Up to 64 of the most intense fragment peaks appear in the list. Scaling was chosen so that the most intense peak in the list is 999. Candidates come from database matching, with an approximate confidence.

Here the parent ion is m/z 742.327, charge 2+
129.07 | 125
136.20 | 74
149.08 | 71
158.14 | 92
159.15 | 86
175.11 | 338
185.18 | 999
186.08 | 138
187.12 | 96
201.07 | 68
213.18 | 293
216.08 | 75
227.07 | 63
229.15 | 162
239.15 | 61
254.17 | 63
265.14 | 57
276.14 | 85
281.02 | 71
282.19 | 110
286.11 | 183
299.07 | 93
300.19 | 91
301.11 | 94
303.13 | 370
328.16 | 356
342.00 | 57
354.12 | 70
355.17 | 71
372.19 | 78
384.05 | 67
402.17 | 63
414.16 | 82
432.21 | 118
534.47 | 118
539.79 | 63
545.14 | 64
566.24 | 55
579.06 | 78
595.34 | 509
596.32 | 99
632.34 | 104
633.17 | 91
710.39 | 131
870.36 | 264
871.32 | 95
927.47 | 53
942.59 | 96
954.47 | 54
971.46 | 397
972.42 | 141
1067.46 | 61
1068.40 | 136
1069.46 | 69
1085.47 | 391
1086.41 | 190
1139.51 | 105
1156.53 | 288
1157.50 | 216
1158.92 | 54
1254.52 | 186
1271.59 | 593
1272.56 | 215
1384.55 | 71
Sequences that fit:
* VLDANTC[Carbamidomethyl]DYEQR | 99%
Molecular formula: C60H94N18O24S | Calculated mass: 1482.6409 Da | Bonds covered: 11 of 11 | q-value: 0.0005 | Measured neutral mass: 1482.639 Da | Order taken from the database: none
Peak annotations: 175.11 y1 +R, 303.13 y2 +Q, 432.21 y3 +E, 595.34 y4 +Y, 710.39 y5 +D, 870.36 y6 +C[Carbamidomethyl], 971.46 y7 +T, 1085.47 y8 +N, 1156.53 y9 +A, 579.06 y9²⁺, 1271.59 y10 +D, 1384.55 y11 +L, 213.18 b2 +VL, 328.16 b3 +D, 158.14 y1-NH3, 286.11 y2-NH3, 414.16 y3-H2O, 954.47 y7-NH3, 1067.46 y8-H2O, 1068.40 y8-NH3, 534.47 y8-H2O²⁺, 1139.51 y9-NH3, 1254.52 y10-NH3, 185.18 a2, 136.20 immonium Y, 871.32 y6 iso1, 972.42 y7 iso1, 1069.46 y8-NH3 iso1, 1086.41 y8 iso1, 1157.50 y9 iso1, 1272.56 y10 iso1

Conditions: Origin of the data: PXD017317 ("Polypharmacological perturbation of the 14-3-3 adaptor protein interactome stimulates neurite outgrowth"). Sample organism: Rattus norvegicus. Sample conditions: material: cortical neuron lysate; time: 7 days in vitro; extract: GST-14-3-3 epsilon pull-down. For digestion, trypsin was used. The instrument in this experiment was Orbitrap Fusion. Expect fragment mass errors of up to 0.5 m/z.